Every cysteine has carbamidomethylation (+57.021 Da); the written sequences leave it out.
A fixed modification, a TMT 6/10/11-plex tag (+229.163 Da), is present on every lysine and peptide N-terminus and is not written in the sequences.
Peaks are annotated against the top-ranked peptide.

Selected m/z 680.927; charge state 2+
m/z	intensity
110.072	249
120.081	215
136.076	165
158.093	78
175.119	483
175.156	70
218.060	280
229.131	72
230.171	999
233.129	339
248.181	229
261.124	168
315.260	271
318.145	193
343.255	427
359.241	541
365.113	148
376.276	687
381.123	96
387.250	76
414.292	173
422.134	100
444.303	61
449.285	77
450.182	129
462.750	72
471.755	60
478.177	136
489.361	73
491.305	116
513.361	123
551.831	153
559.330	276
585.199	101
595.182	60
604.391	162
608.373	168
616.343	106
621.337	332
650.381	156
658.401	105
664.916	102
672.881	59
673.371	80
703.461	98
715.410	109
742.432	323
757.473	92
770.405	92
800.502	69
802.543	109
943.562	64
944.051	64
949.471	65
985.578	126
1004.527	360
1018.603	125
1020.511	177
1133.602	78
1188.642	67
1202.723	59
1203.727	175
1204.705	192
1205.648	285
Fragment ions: y(1) +K (376.276), y(2) +D (491.305), y(3) +L (604.391), y(4) +V (703.461), y(7) +TDV (1018.603), b(1) +I (343.255), b(2) +T (444.303), b(3) +D (559.330), b(4) +V (658.401), b(5) +V (757.473), b(7) +LD (985.578), a(1) (315.260), cleaved tag (230.171)
Proposed peptides:
1. ITDVVLDK (0.99)
Modifications: only the fixed ones; Molecular formula: C56[13C]8H111N11[15N]2O18; Theoretical neutral mass: 1359.8379 Da; Intensity explained: 31%; Bonds covered: 7 of 7; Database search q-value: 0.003; Neutral mass: 1359.839 Da; Residues the ladder does not order: none

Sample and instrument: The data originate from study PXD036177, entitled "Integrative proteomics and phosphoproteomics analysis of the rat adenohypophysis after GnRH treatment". Source organism: Rattus norvegicus. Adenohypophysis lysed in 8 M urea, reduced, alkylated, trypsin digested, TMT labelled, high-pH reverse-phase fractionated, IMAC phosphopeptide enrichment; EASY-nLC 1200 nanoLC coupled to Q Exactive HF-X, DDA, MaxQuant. Digest: trypsin. Dissociation method: HCD.